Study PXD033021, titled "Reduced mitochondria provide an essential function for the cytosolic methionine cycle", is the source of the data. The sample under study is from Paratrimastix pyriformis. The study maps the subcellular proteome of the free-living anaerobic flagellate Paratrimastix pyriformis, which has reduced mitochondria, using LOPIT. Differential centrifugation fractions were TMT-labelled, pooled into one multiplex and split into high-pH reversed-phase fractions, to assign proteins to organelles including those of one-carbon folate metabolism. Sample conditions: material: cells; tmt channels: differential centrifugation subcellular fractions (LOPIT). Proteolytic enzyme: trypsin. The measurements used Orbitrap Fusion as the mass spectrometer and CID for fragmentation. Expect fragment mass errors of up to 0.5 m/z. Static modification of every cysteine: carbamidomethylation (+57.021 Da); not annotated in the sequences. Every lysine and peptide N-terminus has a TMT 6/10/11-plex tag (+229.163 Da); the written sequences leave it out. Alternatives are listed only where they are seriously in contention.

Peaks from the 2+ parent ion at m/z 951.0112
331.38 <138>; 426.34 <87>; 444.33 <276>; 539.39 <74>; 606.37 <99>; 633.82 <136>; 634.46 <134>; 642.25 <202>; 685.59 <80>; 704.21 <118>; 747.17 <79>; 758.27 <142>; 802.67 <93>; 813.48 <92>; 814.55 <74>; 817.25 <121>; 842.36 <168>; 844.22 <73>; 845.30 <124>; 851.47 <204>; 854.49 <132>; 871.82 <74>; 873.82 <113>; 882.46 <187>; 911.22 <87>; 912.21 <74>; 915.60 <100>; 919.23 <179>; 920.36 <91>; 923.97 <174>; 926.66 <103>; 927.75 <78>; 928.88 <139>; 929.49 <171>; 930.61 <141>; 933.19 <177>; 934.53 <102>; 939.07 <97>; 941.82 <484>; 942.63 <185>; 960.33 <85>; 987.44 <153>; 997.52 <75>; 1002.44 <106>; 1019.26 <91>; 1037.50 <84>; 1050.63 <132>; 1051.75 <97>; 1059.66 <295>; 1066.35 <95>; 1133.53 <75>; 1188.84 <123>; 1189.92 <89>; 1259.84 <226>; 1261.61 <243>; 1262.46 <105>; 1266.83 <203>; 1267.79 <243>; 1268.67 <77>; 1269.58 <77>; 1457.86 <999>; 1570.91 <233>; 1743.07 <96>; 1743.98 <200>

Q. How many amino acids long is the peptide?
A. 15 residues in total.

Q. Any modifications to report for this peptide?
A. Negative.

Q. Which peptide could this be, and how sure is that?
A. TLPTAEGSLCPLWAR
Probability: 99%
Not ruled out: none

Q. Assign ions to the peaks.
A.
802.67	y6
915.60	y7
1002.44	y8
1059.66	y9
1188.84	y10
1457.86	y13
1570.91	y14
331.38	b1
444.33	b2
842.36	b6
426.34	b2-H2O
685.59	a5
642.25	y5 or b4
1259.84	b10 or y11
941.82	precursor-H2O 2+
1189.92	y10 13C